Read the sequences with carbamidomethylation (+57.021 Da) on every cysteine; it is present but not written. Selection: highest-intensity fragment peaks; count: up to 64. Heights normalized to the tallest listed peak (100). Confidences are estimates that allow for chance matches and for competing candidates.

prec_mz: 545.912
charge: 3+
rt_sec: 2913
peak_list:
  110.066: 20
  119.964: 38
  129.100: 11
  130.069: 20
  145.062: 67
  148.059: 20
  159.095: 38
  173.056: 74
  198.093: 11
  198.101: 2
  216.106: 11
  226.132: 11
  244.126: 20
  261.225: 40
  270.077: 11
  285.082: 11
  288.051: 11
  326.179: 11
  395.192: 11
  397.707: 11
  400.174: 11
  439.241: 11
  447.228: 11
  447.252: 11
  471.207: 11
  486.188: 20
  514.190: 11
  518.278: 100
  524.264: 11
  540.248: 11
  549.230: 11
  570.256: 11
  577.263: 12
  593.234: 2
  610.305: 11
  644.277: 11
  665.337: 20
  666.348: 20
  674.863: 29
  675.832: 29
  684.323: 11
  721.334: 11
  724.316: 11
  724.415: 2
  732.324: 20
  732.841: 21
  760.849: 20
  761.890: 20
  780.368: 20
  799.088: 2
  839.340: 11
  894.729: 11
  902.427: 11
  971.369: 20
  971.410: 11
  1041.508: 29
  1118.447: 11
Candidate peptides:
1. N[Deamidated]GDGLHFNDFAWNK (0.98)
PTMs: deamidation on N1; Intensity explained: 46%; Bonds covered: 7 of 13; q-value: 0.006; Precursor neutral mass: 1634.714 Da; Residues whose order the peaks leave open: D3-H6, F7-N8, W12-K14
Fragment matches: y1-H2O = 129.100, a2 = 145.062, b2 = 173.056, y2-NH3 = 244.126, b3-H2O = 270.077, y3 = 447.228, b9 2+ = 486.188, y4 = 518.278, p-NH3 3+ = 540.248, y5 = 665.337, b7-H2O = 724.316, y12 2+ = 732.324, y13 2+ = 760.849, y6 = 780.368, b8-NH3 = 839.340, b9 = 971.369, y8 = 1041.508, b10 = 1118.447

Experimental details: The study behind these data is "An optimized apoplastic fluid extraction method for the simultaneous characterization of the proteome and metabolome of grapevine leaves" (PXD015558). Sample species: Vitis vinifera. The study optimises a vacuum-infiltration-centrifugation method to extract apoplastic fluid from grapevine leaves for simultaneous proteome and metabolome profiling. Two cultivars, Trincadeira and Regent, were sampled from clonal plants. Proteins were fractionated by 1D gel and digested in-gel. Recorded for this sample: material: leaf apoplastic fluid; extract: apoplastic proteins, methanol/ammonium acetate precipitated, in-gel trypsin digest. The protease here was trypsin. The instrument was TripleTOF 6600.